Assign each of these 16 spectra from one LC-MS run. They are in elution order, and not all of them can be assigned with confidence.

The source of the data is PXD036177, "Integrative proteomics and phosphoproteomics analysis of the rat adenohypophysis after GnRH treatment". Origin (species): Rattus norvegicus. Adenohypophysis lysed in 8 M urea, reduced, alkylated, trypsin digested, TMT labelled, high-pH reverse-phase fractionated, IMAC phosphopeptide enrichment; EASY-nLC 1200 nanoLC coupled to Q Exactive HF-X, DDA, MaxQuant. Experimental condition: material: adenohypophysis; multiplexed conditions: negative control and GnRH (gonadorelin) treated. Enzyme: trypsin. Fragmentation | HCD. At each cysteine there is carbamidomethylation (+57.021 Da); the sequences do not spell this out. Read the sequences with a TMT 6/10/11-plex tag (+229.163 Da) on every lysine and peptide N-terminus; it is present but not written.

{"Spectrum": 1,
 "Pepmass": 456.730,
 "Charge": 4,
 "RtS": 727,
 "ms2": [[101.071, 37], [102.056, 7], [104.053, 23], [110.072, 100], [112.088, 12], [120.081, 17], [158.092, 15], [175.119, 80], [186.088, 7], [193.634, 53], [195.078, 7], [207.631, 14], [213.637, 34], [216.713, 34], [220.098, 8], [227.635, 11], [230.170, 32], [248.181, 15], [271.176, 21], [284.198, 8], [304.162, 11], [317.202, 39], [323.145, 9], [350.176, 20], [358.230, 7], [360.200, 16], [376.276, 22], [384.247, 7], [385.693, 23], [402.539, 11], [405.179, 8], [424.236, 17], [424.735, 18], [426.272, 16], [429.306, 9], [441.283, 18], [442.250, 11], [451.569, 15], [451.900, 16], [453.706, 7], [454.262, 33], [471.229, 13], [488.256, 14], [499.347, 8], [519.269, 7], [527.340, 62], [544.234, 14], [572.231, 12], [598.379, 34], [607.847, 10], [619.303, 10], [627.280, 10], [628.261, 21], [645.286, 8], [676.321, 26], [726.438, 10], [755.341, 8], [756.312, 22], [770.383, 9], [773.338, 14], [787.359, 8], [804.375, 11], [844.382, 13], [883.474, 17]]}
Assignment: SHMNALHQGMQANR [99%]
Calculated mass: 1822.8882 Da | Protein: Glucose-6-phosphate 1-dehydrogenase (G6pdx, P05370)
Annotated peaks:
* 101.071 = Imm-Q
* 104.053 = Imm-M
* 110.072 = Imm-H
* 112.088 = Imm-R-NH3
* 158.092 = y1-NH3
* 175.119 = y1
* 186.088 = internal-NA
* 227.635 = b2^2+
* 230.170 = tag ion
* 317.202 = b1
* 323.145 = internal-HQG
* 350.176 = b4^2+
* 360.200 = y3
* 385.693 = b5^2+
* 402.539 = b9^3+
* 426.272 = a2
* 454.262 = b2
* 471.229 = y8^2+
* 488.256 = y4
* 619.303 = y5
* 676.321 = y6
* 770.383 = b5
* 787.359 = y7-NH3
* 804.375 = y7
* 883.474 = b6

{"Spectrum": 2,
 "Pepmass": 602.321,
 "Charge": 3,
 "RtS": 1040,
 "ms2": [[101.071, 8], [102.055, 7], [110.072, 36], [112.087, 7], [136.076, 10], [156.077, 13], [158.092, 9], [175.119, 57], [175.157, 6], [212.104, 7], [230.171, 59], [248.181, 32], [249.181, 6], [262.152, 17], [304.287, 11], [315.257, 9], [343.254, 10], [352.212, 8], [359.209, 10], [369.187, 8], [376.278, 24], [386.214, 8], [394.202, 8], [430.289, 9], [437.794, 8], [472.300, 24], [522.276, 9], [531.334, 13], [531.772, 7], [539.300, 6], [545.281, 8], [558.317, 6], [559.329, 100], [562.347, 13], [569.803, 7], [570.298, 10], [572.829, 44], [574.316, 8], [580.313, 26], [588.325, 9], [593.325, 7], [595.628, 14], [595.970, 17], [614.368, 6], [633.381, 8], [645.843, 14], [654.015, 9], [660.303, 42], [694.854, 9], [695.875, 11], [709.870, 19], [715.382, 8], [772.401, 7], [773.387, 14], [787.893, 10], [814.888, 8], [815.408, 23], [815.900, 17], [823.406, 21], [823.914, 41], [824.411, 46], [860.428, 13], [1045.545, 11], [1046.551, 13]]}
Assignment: GEEDLCKQPNR picked at isotope +1 [99%]
Calculated mass: 1802.9351 Da
Annotated peaks:
* 101.071 = Imm-Q
* 102.055 = Imm-E
* 112.087 = Imm-R-NH3
* 158.092 = y1-NH3
* 175.119 = y1
* 230.171 = tag ion
* 369.187 = y3-NH3
* 386.214 = y3
* 545.281 = b3
* 572.829 = y7^2+
* 595.970 = p-H2O^3+
* 645.843 = b7^2+
* 660.303 = b4
* 694.854 = y9^2+
* 709.870 = b8^2+
* 773.387 = b5
* 815.408 = b10^2+

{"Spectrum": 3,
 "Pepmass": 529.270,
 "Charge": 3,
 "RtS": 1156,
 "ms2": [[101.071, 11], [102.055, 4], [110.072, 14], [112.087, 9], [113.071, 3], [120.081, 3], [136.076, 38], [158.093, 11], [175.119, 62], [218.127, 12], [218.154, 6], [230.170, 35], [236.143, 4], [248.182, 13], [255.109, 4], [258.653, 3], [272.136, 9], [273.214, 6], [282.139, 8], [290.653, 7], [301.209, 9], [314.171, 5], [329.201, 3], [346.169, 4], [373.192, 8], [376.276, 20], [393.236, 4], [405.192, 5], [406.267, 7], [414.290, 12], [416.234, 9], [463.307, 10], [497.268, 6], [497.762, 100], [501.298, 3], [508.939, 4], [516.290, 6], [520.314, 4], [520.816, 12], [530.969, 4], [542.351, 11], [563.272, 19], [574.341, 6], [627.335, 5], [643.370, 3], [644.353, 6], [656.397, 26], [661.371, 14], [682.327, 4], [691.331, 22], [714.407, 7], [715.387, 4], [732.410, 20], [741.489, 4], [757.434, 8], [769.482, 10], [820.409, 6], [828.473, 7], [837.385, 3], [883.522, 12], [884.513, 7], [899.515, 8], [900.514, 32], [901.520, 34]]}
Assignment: DAM(+15.99)QYASE(-18.01)SK [55%]; else DAM(+15.99)QYAS(-18.01)ESK [35%]
Protein: Clathrin heavy chain 1 (Cltc, P11442)
Annotated peaks (top candidate):
* 101.071 = Imm-Q
* 136.076 = Imm-Y
* 230.170 = tag ion
* 376.276 = y1
* 416.234 = b2
* 463.307 = y2
* 563.272 = b3
* 574.341 = y3
* 627.335 = b4-CH4SO
* 643.370 = y4-H2O
* 644.353 = y4-NH3
* 661.371 = y4
* 691.331 = b4
* 714.407 = y5-H2O
* 715.387 = y5-NH3
* 732.410 = y5

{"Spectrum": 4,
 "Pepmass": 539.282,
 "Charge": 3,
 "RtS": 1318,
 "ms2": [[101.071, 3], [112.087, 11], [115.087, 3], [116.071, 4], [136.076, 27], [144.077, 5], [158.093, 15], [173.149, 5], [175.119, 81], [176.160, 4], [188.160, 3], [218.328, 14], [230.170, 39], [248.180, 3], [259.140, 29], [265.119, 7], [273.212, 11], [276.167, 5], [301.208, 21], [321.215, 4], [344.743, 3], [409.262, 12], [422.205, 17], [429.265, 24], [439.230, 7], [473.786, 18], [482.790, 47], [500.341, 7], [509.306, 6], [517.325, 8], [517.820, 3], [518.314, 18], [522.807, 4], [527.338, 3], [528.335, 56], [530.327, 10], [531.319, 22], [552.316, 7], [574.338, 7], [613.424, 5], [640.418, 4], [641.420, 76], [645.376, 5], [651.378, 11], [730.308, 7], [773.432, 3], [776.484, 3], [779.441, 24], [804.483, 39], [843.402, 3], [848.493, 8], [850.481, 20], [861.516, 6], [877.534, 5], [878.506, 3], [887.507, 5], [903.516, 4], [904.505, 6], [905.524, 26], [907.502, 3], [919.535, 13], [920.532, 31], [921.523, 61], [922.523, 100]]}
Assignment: none found

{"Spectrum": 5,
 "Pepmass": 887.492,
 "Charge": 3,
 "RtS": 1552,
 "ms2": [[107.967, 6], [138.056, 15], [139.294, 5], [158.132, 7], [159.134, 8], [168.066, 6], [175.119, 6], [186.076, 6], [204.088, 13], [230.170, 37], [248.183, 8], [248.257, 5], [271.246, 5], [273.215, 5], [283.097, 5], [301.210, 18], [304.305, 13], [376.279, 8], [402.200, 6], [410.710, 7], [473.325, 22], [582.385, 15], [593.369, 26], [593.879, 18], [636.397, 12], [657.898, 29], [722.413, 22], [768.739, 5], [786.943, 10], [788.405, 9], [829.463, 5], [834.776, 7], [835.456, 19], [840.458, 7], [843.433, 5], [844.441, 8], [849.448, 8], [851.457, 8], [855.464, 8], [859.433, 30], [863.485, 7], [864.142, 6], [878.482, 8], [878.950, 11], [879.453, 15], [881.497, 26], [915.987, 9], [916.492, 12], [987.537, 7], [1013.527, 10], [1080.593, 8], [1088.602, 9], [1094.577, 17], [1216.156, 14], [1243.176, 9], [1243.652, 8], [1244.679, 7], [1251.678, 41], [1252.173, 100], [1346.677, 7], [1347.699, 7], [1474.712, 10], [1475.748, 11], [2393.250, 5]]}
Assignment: GGKEEEEEEGKIYPK with a sodium ion in place of a proton (+21.982 Da); the site is not settled [90%]
Protein: Secretogranin-1 (Chgb, O35314)
Annotated peaks:
* 230.170 = tag ion
* 376.279 = y1
* 473.325 = y2
* 582.385 = y6^2+
* 636.397 = y3
* 657.898 = y7^2+
* 722.413 = y8^2+
* 786.943 = y9^2+
* 851.457 = y10^2+
* 881.497 = p-H2O^3+
* 915.987 = y11^2+
* 916.492 = y11^2+ 13C
* 1088.602 = b6
* 1094.577 = b13^2+
* 1346.677 = b8

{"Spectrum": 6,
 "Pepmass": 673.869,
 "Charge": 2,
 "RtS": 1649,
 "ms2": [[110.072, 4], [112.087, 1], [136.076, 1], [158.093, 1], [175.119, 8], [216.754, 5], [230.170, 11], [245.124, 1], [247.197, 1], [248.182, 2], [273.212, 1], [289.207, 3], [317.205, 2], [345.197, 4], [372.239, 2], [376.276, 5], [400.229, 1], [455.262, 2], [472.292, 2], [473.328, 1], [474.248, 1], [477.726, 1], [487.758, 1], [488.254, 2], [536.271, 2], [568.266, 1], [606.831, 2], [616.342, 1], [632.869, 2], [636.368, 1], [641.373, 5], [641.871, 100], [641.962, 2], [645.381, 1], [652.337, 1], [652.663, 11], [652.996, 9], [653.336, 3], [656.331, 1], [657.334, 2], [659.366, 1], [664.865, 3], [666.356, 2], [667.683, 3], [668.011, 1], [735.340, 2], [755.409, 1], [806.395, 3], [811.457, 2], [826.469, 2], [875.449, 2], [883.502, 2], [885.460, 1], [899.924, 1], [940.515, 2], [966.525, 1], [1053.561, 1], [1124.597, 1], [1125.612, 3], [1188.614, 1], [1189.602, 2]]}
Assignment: SM(+15.99)GPLGSPLSR [85%]
Calculated mass: 1345.7227 Da
Annotated peaks:
* 112.087 = Imm-R-NH3
* 158.093 = y1-NH3
* 175.119 = y1
* 230.170 = tag ion
* 245.124 = y2-NH3
* 289.207 = a1
* 317.205 = b1
* 455.262 = y4-NH3
* 472.292 = y4
* 616.342 = y6
* 641.871 = p-CH4SO^2+
* 664.865 = p-H2O^2+
* 811.457 = b7-CH4SO
* 826.469 = y8
* 875.449 = b7
* 883.502 = y9

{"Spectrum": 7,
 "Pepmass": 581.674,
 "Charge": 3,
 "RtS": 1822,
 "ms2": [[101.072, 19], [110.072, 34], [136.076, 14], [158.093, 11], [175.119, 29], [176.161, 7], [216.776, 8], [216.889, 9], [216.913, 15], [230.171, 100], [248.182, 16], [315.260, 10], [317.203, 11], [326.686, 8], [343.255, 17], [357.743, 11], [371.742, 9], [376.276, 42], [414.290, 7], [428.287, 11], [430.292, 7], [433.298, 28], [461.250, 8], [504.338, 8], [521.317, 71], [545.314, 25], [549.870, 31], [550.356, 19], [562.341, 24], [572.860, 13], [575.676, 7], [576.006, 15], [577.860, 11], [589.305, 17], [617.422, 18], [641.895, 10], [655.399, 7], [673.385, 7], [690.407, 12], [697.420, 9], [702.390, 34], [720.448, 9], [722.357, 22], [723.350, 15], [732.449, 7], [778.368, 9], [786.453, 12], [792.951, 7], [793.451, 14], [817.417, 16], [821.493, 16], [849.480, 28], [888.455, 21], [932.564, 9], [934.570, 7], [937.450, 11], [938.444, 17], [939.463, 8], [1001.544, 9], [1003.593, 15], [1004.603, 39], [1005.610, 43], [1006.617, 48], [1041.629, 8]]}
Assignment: GR(+28.03)SALLADIQQGTR [80%]
Annotated peaks:
* 101.072 = Imm-Q
* 158.093 = y1-NH3
* 175.119 = y1
* 230.171 = tag ion
* 371.742 = b5^2+
* 428.287 = b6^2+
* 461.250 = y4
* 521.317 = b8^2+
* 575.676 = p-H2O^3+
* 576.006 = p-NH3^3+
* 577.860 = b9^2+
* 589.305 = y5
* 641.895 = b10^2+
* 702.390 = y6
* 817.417 = y7
* 888.455 = y8
* 1001.544 = y9
* 1041.629 = b8

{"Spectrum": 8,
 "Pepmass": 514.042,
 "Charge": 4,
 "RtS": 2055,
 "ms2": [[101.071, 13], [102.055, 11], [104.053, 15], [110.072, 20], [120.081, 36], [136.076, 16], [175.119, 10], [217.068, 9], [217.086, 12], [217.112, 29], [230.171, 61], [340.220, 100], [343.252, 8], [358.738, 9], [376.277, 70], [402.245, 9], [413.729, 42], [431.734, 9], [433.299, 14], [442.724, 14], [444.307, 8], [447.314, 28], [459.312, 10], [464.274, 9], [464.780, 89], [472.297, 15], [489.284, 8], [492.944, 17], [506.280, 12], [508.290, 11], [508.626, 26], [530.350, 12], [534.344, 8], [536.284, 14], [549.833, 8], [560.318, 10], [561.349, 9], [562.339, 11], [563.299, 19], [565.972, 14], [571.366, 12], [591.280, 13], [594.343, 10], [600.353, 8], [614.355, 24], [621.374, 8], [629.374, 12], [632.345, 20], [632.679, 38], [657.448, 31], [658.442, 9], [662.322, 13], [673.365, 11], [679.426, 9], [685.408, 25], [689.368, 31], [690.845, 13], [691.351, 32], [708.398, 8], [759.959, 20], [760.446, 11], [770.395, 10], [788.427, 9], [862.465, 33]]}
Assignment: EKPDVAEIEDAK + a sodium ion in place of a proton (+21.982 Da) (site open) [90%]
Annotated peaks:
* 102.055 = Imm-E
* 230.171 = tag ion
* 358.738 = b2^2+
* 376.277 = y1
* 413.729 = y5^2+
* 447.314 = y2
* 464.780 = b4^2+
* 549.833 = b6^2+
* 562.339 = y3
* 563.299 = y8^2+
* 614.355 = b7^2+

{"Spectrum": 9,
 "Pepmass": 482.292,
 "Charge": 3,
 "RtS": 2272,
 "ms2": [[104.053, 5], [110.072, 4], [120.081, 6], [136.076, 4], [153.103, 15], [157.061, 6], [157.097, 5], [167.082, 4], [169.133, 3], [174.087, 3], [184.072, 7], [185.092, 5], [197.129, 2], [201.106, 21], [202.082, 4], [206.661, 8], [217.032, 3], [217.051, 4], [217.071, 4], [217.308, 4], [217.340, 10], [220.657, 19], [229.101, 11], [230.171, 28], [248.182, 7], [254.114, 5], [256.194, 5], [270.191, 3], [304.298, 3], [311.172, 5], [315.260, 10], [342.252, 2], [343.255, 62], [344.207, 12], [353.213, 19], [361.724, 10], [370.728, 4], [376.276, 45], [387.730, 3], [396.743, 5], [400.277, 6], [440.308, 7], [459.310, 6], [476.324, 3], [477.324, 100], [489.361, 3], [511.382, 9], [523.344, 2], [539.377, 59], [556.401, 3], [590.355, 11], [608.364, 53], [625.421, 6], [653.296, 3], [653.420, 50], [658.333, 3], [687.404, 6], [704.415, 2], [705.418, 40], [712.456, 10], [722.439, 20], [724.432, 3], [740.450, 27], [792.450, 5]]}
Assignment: LPVNSPMTK [99%]
Calculated mass: 1443.8525 Da | Protein: Chromogranin-A (Chga, P10354)
Annotated peaks:
* 104.053 = Imm-M
* 157.097 = internal-SP-CO
* 167.082 = internal-SP-H2O
* 169.133 = internal-PV-CO
* 174.087 = internal-NS-CO
* 184.072 = internal-NS-H2O
* 185.092 = internal-SP
* 197.129 = internal-PV
* 201.106 = internal-PM-CO
* 202.082 = internal-NS
* 229.101 = internal-PM
* 230.171 = tag ion
* 311.172 = internal-PVN
* 315.260 = a1
* 343.255 = b1
* 344.207 = y4-H2O^2+
* 353.213 = y4^2+
* 376.276 = y1
* 440.308 = b2
* 459.310 = y2-H2O
* 477.324 = y2
* 511.382 = a3
* 539.377 = b3
* 590.355 = y3-H2O
* 608.364 = y3
* 625.421 = a4
* 653.420 = b4
* 687.404 = y4-H2O
* 705.418 = y4
* 712.456 = a5
* 722.439 = b5-H2O
* 740.450 = b5
* 792.450 = y5

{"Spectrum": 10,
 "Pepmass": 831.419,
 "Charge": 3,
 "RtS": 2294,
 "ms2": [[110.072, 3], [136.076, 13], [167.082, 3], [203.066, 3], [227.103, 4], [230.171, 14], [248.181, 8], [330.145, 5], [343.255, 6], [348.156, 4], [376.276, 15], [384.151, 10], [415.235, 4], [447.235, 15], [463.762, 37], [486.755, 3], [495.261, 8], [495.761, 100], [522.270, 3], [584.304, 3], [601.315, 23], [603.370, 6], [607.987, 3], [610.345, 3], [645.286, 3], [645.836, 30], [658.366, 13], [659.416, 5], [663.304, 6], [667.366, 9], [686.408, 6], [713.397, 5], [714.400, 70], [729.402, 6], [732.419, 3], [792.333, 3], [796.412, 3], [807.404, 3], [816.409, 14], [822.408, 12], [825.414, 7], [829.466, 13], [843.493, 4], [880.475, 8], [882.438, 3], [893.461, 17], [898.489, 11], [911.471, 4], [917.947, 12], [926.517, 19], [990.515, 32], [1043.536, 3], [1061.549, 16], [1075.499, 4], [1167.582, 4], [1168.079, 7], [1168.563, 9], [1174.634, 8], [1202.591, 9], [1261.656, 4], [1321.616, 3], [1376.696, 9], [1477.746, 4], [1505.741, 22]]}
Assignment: not identified

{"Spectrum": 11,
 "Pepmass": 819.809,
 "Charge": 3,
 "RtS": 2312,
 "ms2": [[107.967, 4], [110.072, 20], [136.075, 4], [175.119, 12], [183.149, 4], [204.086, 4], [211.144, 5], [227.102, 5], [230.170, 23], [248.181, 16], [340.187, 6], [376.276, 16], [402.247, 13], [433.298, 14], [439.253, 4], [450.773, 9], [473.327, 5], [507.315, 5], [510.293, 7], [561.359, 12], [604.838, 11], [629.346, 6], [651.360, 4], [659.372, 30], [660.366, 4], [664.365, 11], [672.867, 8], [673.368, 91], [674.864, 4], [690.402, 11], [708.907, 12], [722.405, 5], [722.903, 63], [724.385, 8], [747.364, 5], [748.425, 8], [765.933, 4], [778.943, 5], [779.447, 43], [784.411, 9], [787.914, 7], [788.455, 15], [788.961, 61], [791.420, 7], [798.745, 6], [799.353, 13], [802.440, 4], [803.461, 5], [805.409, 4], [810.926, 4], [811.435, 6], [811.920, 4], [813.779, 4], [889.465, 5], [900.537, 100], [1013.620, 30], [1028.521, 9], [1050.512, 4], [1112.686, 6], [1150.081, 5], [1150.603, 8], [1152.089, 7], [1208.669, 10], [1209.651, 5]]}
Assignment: ARGSIFNSGSHVLPLEQGK picked at isotope +2 [75%]
Annotated peaks:
* 110.072 = Imm-H
* 230.170 = tag ion
* 340.187 = internal-PLE
* 376.276 = y1
* 402.247 = y5^2+
* 433.298 = y2
* 450.773 = y6^2+
* 507.315 = y7^2+
* 561.359 = y3
* 673.368 = y4-NH3
* 690.402 = y4
* 900.537 = y6
* 1013.620 = y7
* 1112.686 = y8

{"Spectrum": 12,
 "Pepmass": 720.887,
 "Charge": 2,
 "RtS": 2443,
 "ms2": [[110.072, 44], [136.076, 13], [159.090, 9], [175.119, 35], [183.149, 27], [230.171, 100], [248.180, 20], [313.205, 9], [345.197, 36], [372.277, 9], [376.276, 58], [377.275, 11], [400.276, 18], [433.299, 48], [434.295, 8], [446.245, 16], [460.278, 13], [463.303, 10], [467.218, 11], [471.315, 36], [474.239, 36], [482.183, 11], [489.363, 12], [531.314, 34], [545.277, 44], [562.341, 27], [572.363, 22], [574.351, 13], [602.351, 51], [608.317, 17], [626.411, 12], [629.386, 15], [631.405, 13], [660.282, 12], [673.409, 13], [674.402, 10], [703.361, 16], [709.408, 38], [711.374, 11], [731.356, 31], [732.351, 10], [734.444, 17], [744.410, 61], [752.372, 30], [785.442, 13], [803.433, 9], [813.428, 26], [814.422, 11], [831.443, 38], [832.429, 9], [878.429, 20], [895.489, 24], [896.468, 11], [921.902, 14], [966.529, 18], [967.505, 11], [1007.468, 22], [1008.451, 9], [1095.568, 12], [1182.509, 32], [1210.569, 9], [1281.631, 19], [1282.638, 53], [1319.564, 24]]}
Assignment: DEAWFEGK picked at isotope +1 [99%]
Calculated mass: 1438.7498 Da | Protein: Queuosine 5'-phosphate N-glycosylase/hydrolase (Qng1, A6KAK3)
Annotated peaks:
* 159.090 = Imm-W
* 230.171 = tag ion
* 345.197 = b1
* 376.276 = y1
* 433.299 = y2
* 446.245 = a2
* 474.239 = b2
* 545.277 = b3
* 562.341 = y3
* 703.361 = a4
* 709.408 = y4
* 711.374 = p-H2O^2+
* 731.356 = b4
* 878.429 = b5
* 895.489 = y5
* 966.529 = y6
* 1007.468 = b6
* 1095.568 = y7

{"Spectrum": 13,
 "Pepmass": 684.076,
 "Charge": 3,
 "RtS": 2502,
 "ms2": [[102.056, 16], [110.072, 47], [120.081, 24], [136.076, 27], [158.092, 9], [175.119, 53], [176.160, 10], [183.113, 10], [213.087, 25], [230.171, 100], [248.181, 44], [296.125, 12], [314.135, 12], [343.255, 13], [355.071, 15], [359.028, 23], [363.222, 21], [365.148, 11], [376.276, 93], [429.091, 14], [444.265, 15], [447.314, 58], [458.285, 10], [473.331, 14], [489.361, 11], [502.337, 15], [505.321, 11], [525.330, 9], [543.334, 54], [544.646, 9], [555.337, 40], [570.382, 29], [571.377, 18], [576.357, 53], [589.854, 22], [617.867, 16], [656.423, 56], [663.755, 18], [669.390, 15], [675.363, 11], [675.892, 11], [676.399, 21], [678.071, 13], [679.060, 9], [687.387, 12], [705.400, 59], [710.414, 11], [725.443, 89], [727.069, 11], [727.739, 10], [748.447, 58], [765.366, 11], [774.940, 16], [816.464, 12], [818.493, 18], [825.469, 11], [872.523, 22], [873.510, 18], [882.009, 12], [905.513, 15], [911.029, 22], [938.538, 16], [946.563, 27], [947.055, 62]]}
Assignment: PLDKHEGALETLLR [99%]
Calculated mass: 2049.1988 Da | Protein: Programmed cell death 6-interacting protein (Pdcd6ip, Q9QZA2)
Annotated peaks:
* 102.056 = Imm-E
* 110.072 = Imm-H
* 158.092 = y1-NH3
* 175.119 = y1
* 230.171 = tag ion
* 502.337 = y4
* 525.330 = b5^2+
* 555.337 = b3
* 589.854 = b6^2+
* 678.071 = p-H2O^3+
* 710.414 = b9^2+
* 748.447 = y11^2+
* 774.940 = b10^2+
* 816.464 = b11-H2O^2+
* 825.469 = b11^2+
* 872.523 = y8
* 873.510 = b12-NH3^2+
* 882.009 = b12^2+

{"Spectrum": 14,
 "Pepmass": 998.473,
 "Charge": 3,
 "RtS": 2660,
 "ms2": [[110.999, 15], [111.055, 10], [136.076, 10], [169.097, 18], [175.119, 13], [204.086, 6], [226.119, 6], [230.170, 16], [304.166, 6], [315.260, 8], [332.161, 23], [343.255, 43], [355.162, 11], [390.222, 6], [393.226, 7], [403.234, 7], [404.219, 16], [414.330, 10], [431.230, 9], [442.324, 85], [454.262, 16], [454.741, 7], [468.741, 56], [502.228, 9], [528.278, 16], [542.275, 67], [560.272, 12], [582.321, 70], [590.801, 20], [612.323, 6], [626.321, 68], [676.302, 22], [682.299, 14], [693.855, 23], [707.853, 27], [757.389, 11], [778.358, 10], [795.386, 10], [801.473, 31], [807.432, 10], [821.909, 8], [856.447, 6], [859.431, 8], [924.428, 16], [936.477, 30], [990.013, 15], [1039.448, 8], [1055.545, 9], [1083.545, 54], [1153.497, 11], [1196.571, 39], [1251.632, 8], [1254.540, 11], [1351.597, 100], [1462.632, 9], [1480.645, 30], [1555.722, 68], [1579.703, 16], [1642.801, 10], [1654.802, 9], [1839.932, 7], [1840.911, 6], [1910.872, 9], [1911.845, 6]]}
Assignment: SHQPQEFPAYVEPTNDEICEAFR [99%]
Calculated mass: 2992.3864 Da | Protein: Vitamin D-binding protein (Gc, P04276)
Annotated peaks:
* 136.076 = Imm-Y
* 169.097 = internal-PA
* 175.119 = y1
* 226.119 = internal-QP
* 230.170 = tag ion
* 332.161 = internal-PAY
* 355.162 = internal-PQE
* 393.226 = y3
* 404.219 = b5^2+
* 431.230 = internal-PAYV
* 454.262 = b2
* 468.741 = b6^2+
* 502.228 = internal-PQEF
* 542.275 = b7^2+
* 560.272 = internal-PAYVE
* 582.321 = b3
* 590.801 = b8^2+
* 626.321 = b9^2+
* 676.302 = y11^2+
* 682.299 = y5
* 707.853 = b10^2+
* 757.389 = b11^2+
* 778.358 = y6-NH3
* 795.386 = y6
* 807.432 = b5
* 821.909 = b12^2+
* 924.428 = y7
* 936.477 = b6
* 1039.448 = y8
* 1055.545 = a7
* 1083.545 = b7
* 1153.497 = y9
* 1251.632 = b9
* 1254.540 = y10
* 1351.597 = y11
* 1462.632 = y12-H2O
* 1480.645 = y12
* 1579.703 = y13
* 1642.801 = b12
* 1840.911 = b14
* 1910.872 = y16

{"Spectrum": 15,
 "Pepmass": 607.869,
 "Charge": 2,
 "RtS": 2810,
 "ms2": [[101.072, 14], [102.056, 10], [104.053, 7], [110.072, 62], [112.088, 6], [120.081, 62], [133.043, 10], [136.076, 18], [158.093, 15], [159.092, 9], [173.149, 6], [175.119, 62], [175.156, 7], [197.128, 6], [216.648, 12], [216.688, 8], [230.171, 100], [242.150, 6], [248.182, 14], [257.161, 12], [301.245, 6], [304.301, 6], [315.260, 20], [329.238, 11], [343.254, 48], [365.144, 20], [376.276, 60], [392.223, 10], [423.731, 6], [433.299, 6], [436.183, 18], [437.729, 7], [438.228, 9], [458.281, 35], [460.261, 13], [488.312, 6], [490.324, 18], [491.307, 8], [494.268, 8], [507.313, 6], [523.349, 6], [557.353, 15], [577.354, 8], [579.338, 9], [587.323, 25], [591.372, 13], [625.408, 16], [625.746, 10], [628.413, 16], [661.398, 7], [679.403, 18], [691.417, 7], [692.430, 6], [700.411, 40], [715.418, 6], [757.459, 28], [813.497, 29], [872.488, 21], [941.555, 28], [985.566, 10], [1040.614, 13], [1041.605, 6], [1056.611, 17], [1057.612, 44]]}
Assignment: LN(+0.98)EILQVR [99%]
Calculated mass: 1213.7233 Da
Annotated peaks:
* 101.072 = Imm-Q
* 102.056 = Imm-E
* 112.088 = Imm-R-NH3
* 158.093 = y1-NH3
* 175.119 = y1
* 230.171 = tag ion
* 257.161 = y2-NH3
* 315.260 = a1
* 343.254 = b1
* 458.281 = b2
* 587.323 = b3
* 628.413 = y5
* 700.411 = b4
* 757.459 = y6
* 813.497 = b5
* 872.488 = y7
* 941.555 = b6
* 1040.614 = b7

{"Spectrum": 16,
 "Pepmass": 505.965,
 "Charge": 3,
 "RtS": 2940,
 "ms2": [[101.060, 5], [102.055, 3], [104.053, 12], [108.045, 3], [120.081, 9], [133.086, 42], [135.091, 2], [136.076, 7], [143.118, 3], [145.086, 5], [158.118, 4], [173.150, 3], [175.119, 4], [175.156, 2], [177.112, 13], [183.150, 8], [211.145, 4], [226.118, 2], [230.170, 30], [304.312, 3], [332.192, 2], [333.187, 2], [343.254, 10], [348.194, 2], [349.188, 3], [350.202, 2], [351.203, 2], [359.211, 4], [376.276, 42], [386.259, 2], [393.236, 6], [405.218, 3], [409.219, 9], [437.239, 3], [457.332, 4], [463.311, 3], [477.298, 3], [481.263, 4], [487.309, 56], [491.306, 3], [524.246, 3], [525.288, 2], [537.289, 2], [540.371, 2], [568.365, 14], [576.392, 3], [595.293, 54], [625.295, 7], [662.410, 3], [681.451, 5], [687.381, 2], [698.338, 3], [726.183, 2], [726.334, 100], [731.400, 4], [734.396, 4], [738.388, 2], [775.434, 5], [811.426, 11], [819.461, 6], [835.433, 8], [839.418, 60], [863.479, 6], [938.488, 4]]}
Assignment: LPQLPITN(+0.98)FSR [85%]
Calculated mass: 1514.8660 Da | Protein: Filamin A (Flna, A0A8I5ZV49)
Annotated peaks:
* 120.081 = Imm-F
* 175.119 = y1
* 230.170 = tag ion
* 343.254 = b1
* 409.219 = y3
* 524.246 = y4
* 540.371 = a3
* 568.365 = b3
* 625.295 = y5
* 681.451 = b4
* 738.388 = y6
* 835.433 = y7